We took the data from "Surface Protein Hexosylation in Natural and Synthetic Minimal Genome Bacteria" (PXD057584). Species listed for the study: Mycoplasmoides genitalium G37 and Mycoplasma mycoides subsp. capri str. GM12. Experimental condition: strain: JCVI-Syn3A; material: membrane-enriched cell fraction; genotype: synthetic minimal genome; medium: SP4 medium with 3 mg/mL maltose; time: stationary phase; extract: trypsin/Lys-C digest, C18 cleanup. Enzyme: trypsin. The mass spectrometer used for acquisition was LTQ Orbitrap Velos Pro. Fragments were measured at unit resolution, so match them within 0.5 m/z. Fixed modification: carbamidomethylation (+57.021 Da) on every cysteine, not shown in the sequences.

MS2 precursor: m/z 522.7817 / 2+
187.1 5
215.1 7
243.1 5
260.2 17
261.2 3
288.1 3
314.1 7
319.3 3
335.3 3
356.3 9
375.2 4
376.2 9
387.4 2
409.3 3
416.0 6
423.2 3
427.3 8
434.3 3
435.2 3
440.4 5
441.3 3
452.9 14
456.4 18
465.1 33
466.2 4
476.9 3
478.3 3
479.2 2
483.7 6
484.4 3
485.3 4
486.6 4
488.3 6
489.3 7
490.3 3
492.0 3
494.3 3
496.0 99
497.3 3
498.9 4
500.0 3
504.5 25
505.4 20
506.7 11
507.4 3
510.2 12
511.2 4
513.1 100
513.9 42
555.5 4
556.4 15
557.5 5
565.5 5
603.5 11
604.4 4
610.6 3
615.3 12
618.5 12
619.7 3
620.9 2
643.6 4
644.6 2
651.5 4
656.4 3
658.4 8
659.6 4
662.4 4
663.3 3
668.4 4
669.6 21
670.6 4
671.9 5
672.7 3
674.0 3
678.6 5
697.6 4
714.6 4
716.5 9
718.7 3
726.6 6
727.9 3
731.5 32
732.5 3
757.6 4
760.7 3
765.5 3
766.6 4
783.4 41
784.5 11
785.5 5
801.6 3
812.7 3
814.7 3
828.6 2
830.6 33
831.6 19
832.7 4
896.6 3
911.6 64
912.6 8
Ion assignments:
319.3,y3 +GKD
376.2,y4 +G
489.3,y5 +L
618.5,y6 +E
731.5,y7 +L
830.6,y8 +V
427.3,b4
556.4,b5 +E
669.6,b6 +L
726.6,b7 +G
783.4,b8 +G
911.6,b9 +K
409.3,b4-H2O
651.5,b6-H2O
765.5,b8-H2O
187.1,a2
456.4,b9²⁺ or y9-H2O²⁺
490.3,y5 13C
557.5,b5 13C
619.7,y6 13C
670.6,b6 13C
732.5,y7 13C
784.5,b8 13C
831.6,y8 13C
912.6,b9 13C
Possible identities:
1. DVVLELGGKD (99%)
Molecular formula: C45H77N11O17
Calculated mass: 1043.5499 Da
Precursor error: -1.0 ppm
Bonds covered: 8 of 9
Protein match: NADP-dependent glyceraldehyde-3-phosphate dehydrogenase (gapN, A0AAE2EJ73)
Protein positions: 243-252
Specificity: one end was not made by the enzyme
Order not shown by the fragments: D1-V2